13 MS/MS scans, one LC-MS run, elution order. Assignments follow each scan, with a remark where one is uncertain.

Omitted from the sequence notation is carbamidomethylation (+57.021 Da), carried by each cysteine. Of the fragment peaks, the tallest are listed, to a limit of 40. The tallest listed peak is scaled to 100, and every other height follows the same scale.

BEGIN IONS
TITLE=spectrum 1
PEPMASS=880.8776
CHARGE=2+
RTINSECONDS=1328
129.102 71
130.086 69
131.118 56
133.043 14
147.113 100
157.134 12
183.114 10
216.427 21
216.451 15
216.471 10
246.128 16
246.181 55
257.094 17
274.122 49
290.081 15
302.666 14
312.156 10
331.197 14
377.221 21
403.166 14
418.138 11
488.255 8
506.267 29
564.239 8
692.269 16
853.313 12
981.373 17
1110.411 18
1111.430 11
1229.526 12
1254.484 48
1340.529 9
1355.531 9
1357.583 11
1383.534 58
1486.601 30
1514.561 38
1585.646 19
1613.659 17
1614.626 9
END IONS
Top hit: LCEQCERYDEMVK picked at isotope +1
Chance of being right: 99%
Close rivals: none
Modifications: only the fixed ones; Matched intensity: 71%; Cleavages seen: 7 of 12
Annotated peaks:
147.113 y1
246.181 y2
377.221 y3
506.267 y4
1229.526 y9
1357.583 y10
274.122 b2
403.166 b3
1254.484 b9
1383.534 b10
692.269 b10++
1514.561 b11
1613.659 b12
129.102 y1-H2O
130.086 y1-NH3
488.255 y4-H2O
246.128 a2
1355.531 a10
1585.646 a12
290.081 internal CE
418.138 internal CEQ
564.239 internal ERYD
133.043 C(cam) immonium

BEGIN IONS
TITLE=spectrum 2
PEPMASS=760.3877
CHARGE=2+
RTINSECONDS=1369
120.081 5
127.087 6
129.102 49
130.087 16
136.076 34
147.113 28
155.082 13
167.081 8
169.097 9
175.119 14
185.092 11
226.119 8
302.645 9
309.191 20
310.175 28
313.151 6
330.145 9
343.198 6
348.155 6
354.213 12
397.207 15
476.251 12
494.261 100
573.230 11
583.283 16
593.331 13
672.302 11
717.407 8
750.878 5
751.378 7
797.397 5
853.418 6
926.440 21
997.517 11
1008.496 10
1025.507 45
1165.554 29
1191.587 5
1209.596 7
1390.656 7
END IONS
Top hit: KGPAPTNMEVPSYK picked at isotope +1
Chance of being right: 99%
Close rivals: none
Modifications: none; Matched intensity: 89%; Cleavages seen: 9 of 13
Annotated peaks:
147.113 y1
310.175 y2
397.207 y3
494.261 y4
593.331 y5
853.418 y7
1165.554 y10
583.283 y10++
1390.656 y13
354.213 b4
797.397 b8
926.440 b9
1025.507 b10
1209.596 b12
129.102 y1-H2O
130.087 y1-NH3
476.251 y4-H2O
169.097 b2-NH3
1191.587 b12-H2O
997.517 a10
750.878 precursor-H2O++
751.378 precursor-NH3++
127.087 internal GP-CO
155.082 internal GP
167.081 internal PS-H2O
185.092 internal PS
226.119 internal GPA
313.151 internal PTN
330.145 internal PSY-H2O
348.155 internal PSY
573.230 internal PTNME
672.302 internal PTNMEV
136.076 Y immonium

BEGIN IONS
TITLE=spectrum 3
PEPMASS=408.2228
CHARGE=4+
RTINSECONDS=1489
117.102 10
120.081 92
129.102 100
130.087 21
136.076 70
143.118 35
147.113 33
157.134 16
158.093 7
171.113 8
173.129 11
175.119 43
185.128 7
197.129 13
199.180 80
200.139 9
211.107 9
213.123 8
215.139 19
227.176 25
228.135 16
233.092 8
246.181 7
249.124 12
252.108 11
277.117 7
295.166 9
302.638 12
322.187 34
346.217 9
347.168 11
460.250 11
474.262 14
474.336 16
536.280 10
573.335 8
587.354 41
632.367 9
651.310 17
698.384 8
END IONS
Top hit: no peptide assigned

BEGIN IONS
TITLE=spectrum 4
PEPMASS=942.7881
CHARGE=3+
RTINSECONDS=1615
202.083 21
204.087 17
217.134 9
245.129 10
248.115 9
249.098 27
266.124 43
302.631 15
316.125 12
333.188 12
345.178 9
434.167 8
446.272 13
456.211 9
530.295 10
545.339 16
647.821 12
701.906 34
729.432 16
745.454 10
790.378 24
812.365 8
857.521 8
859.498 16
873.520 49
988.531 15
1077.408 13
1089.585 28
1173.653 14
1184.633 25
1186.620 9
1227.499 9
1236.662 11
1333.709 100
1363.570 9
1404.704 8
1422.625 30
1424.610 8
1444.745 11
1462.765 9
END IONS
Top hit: HQSTSYEEDTGKQPFTENTVVITGR picked at isotope +2
Chance of being right: 98%
Close rivals: none
Modifications: none; Matched intensity: 49%; Cleavages seen: 12 of 24
Annotated peaks:
333.188 y3
446.272 y4
545.339 y5
745.454 y7
859.498 y8
988.531 y9
1089.585 y10
1236.662 y11
1333.709 y12
266.124 b2
1077.408 b9
1363.570 b12
1444.745 y13-NH3
248.115 b2-H2O
249.098 b2-NH3
217.134 internal PF-CO
245.129 internal PF

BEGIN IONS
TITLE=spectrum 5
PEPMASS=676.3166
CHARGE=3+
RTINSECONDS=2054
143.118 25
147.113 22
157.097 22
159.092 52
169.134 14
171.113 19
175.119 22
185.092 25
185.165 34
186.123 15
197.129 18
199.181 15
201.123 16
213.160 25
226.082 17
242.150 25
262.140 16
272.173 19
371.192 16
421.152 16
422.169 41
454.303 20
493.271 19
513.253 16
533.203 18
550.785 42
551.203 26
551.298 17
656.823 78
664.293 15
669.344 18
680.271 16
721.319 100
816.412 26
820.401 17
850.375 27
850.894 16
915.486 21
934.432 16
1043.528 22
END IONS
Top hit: CPYTTGLGLENVGIECDK picked at isotope +1
Chance of being right: 99%
Close rivals: none
Modifications: only the fixed ones; Matched intensity: 29%; Cleavages seen: 9 of 17
Annotated peaks:
147.113 y1
262.140 y2
422.169 y3
664.293 y5
721.319 y6
934.432 y8
421.152 b3
680.271 b6
850.375 b8
533.203 y4-H2O

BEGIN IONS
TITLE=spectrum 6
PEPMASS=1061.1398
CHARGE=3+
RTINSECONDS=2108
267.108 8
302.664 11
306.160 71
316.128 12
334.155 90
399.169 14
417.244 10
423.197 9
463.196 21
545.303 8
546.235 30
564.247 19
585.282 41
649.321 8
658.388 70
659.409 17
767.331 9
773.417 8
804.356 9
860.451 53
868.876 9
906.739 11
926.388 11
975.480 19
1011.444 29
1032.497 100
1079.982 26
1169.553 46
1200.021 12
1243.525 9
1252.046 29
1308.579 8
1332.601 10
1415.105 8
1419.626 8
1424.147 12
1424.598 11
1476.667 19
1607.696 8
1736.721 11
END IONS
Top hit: FWETISQEHGIDEMGSYHGDSDLQLER picked at isotope +2
Chance of being right: 99%
Close rivals: none
Modifications: none; Matched intensity: 90%; Cleavages seen: 20 of 26
Annotated peaks:
417.244 y3
545.303 y4
658.388 y5
773.417 y6
860.451 y7
975.480 y8
1032.497 y9
1169.553 y10
585.282 y10++
1332.601 y11
1419.626 y12
1476.667 y13
1607.696 y14
804.356 y14++
1736.721 y15
868.876 y15++
926.388 y16++
1011.444 y18++
1079.982 y19++
1252.046 y22++
1308.579 y23++
334.155 b2
463.196 b3
564.247 b4
1200.021 y21-NH3++
1243.525 y22-NH3++
1415.105 y25-NH3++
546.235 b4-H2O
306.160 a2
267.108 internal EH
316.128 internal WE
423.197 internal HGID

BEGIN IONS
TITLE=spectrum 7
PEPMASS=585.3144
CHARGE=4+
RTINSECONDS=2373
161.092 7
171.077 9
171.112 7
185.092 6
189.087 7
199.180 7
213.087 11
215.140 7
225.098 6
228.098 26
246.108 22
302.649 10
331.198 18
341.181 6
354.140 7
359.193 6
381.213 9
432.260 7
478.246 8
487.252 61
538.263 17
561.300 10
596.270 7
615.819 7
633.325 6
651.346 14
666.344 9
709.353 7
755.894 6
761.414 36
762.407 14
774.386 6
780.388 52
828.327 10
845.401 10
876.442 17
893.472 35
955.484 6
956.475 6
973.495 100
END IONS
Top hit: ALSHELELLTSGIPDSLEREK picked at isotope +1
Chance of being right: 99%
Close rivals: none
Modifications: none; Matched intensity: 83%; Cleavages seen: 11 of 20
Annotated peaks:
432.260 y3
561.300 y4
761.414 y6
381.213 y6++
876.442 y7
973.495 y8
487.252 y8++
615.819 y11++
666.344 y12++
538.263 b5
651.346 b6
780.388 b7
893.472 b8
955.484 y8-H2O
956.475 y8-NH3
478.246 y8-H2O++
161.092 internal TS-CO
171.077 internal TS-H2O
171.112 internal GI
185.092 internal PD-CO
189.087 internal TS
213.087 internal PD
215.140 internal LT
225.098 internal SH
228.098 internal TSG-H2O
246.108 internal TSG
354.140 internal SHE
359.193 internal LTSG

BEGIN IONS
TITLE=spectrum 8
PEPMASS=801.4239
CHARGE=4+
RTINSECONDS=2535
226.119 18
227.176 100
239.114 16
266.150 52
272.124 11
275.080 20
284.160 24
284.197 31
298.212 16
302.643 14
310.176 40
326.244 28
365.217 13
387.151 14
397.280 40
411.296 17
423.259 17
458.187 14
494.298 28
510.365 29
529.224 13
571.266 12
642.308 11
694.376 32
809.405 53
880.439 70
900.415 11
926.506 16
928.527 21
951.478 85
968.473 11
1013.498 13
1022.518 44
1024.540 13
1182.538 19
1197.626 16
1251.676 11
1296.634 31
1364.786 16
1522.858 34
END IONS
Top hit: ILVALLQAQREEGTPVSVNCAAADAEALYK picked at isotope +2
Chance of being right: 98%
Close rivals: none
Modifications: only the fixed ones; Matched intensity: 75%; Cleavages seen: 15 of 29
Annotated peaks:
310.176 y2
423.259 y3
494.298 y4
694.376 y6
809.405 y7
880.439 y8
951.478 y9
1022.518 y10
1182.538 y11
227.176 b2
326.244 b3
397.280 b4
510.365 b5
1364.786 b12
1522.858 b14
266.150 internal PVS-H2O
272.124 internal AEA
275.080 internal NC
284.160 internal PVS
284.197 internal LVA
298.212 internal ALL
387.151 internal ADAE

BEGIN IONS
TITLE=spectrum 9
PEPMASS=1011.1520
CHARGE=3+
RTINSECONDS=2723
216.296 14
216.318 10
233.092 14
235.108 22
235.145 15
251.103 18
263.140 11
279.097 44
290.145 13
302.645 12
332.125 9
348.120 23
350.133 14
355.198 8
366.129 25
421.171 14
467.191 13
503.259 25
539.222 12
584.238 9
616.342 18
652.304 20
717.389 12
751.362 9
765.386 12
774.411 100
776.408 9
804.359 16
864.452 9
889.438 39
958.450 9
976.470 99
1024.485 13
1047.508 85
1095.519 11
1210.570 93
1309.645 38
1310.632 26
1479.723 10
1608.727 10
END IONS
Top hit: YDSFACVILSHGAEGIVYASDGTINVDR picked at isotope +2
Chance of being right: 99%
Close rivals: none
Modifications: only the fixed ones; Matched intensity: 77%; Cleavages seen: 14 of 27
Annotated peaks:
290.145 y2
503.259 y4
616.342 y5
717.389 y6
774.411 y7
889.438 y8
976.470 y9
1047.508 y10
1210.570 y11
1309.645 y12
279.097 b2
366.129 b3
584.238 b5
804.359 b15++
348.120 b3-H2O
251.103 a2
235.108 internal SF
235.145 internal VY-CO
263.140 internal VY
332.125 internal DSF-H2O
350.133 internal DSF
421.171 internal DSFA

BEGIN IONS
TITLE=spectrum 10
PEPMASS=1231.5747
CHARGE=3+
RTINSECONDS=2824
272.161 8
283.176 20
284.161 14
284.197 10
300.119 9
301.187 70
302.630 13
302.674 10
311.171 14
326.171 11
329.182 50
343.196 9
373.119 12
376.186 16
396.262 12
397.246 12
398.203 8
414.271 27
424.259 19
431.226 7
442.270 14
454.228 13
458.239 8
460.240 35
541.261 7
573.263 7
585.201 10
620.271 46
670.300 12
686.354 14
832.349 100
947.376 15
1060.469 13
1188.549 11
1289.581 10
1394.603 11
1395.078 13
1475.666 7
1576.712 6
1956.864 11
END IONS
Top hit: GTGLIFDLSPDLQTDYESYTWTKLDPDCPDTK picked at isotope +1
Chance of being right: 90%
Close rivals: none
Modifications: only the fixed ones; Matched intensity: 80%; Cleavages seen: 12 of 31
Annotated peaks:
460.240 y4
620.271 y5
832.349 y7
947.376 y8
1060.469 y9
1188.549 y10
1289.581 y11
1475.666 y12
1576.712 y13
1394.603 y23++
329.182 b4
442.270 b5
311.171 b4-H2O
424.259 b5-H2O
686.354 b7-H2O
301.187 a4
414.271 a5
272.161 internal TGL
284.197 internal GLI
300.119 internal SPD
326.171 internal PDL
343.196 internal LQT
373.119 internal PDC
376.186 internal IFD
454.228 internal PDLQ
585.201 internal PDCPD
670.300 internal PDLQTD

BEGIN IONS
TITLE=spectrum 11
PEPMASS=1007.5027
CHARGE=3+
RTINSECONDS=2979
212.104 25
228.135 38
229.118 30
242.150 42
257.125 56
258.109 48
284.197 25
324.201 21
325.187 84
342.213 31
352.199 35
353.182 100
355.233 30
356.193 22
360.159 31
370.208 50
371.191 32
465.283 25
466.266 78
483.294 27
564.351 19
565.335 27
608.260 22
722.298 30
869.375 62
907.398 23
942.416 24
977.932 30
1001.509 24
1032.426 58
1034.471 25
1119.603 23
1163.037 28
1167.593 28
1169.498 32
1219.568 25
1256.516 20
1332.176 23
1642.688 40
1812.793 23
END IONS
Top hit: QAGILVIGEAIAAGLGTNNSHYFNSCWR picked at isotope +1
Chance of being right: 99%
Close rivals: none
Modifications: only the fixed ones; Matched intensity: 78%; Cleavages seen: 16 of 27
Annotated peaks:
608.260 y4
722.298 y5
869.375 y6
1032.426 y7
1169.498 y8
1256.516 y9
1642.688 y13
1812.793 y15
942.416 y16++
977.932 y17++
1034.471 y18++
1163.037 y21++
1219.568 y22++
257.125 b3
370.208 b4
483.294 b5
352.199 b4-H2O
353.182 b4-NH3
465.283 b5-H2O
466.266 b5-NH3
564.351 b6-H2O
565.335 b6-NH3
342.213 a4
1001.509 precursor-NH3+++
228.135 internal GLG
242.150 internal AGI
258.109 internal GEA
284.197 internal GIL
355.233 internal AGIL
371.191 internal IGEA

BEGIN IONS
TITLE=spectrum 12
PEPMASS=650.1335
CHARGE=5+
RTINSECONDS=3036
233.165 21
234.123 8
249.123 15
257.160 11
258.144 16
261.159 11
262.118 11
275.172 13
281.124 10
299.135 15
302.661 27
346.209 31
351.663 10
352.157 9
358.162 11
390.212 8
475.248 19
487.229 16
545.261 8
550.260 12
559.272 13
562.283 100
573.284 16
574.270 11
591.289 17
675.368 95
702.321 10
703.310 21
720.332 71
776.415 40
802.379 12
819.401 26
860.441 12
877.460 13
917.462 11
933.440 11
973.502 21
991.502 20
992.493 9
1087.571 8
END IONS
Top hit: KNFNSEVNTTFIEDLKNFLNTTLSEAQK picked at isotope +1
Chance of being right: 85%
Close rivals: none
Modifications: none; Matched intensity: 90%; Cleavages seen: 13 of 27
Annotated peaks:
275.172 y2
346.209 y3
475.248 y4
562.283 y5
675.368 y6
776.415 y7
877.460 y8
991.502 y9
390.212 b3
591.289 b5
720.332 b6
819.401 b7
933.440 b8
257.160 y2-H2O
258.144 y2-NH3
545.261 y5-NH3
860.441 y8-NH3
973.502 y9-H2O
1087.571 y10-NH3
917.462 y16-NH3++
487.229 b4-NH3
573.284 b5-H2O
702.321 b6-H2O
703.310 b6-NH3
351.663 b6-H2O++
352.157 b6-NH3++
802.379 b7-NH3
559.272 b10-H2O++
233.165 internal FI-CO
234.123 internal NF-CO
249.123 internal TF
261.159 internal FI
262.118 internal NF
358.162 internal IED

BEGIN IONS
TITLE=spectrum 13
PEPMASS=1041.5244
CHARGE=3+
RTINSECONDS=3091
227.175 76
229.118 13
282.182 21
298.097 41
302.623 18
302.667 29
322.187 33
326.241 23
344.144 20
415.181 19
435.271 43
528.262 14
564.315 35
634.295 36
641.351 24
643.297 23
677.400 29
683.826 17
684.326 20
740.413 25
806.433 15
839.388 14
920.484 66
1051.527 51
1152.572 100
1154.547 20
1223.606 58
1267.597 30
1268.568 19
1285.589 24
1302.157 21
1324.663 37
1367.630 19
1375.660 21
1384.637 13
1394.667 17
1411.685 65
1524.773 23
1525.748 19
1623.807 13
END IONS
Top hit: LIVEDAVNDDNSVIVLSTATMNELELFR picked at isotope +2
Chance of being right: 65%
Close rivals: LIVEDAVNDDN[Deamidated]SVIVLSTATMNELELFR picked at isotope +1 - 10%; LIVEDAVN[Deamidated]DDNSVIVLSTATMNELELFR picked at isotope +1 - 10%
Annotated peaks (first sequence):
322.187 y2
435.271 y3
564.315 y4
677.400 y5
806.433 y6
920.484 y7
1051.527 y8
1152.572 y9
1223.606 y10
1324.663 y11
1411.685 y12
1524.773 y13
227.175 b2
326.241 b3
641.351 b6
740.413 b7
1285.589 b12
1394.667 y12-NH3
1268.568 b12-NH3
1367.630 b13-NH3
229.118 internal VE
344.144 internal VED
415.181 internal VEDA

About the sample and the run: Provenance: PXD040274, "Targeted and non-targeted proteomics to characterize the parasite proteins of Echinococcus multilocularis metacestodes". The sample comes from Echinococcus multilocularis. Vesicle tissue lysed in 8 M urea, reduced, alkylated, short SDS-PAGE, lane cut into five slices, in-gel trypsin digestion; nanoLC C18 40-min gradient on Q Exactive, data-dependent top-10 label-free acquisition. Sample conditions: material: metacestode vesicle tissue; method: nanoLC C18, Q Exactive, data-dependent label-free. Enzyme used for proteolysis: trypsin. Ion dissociation was performed by HCD.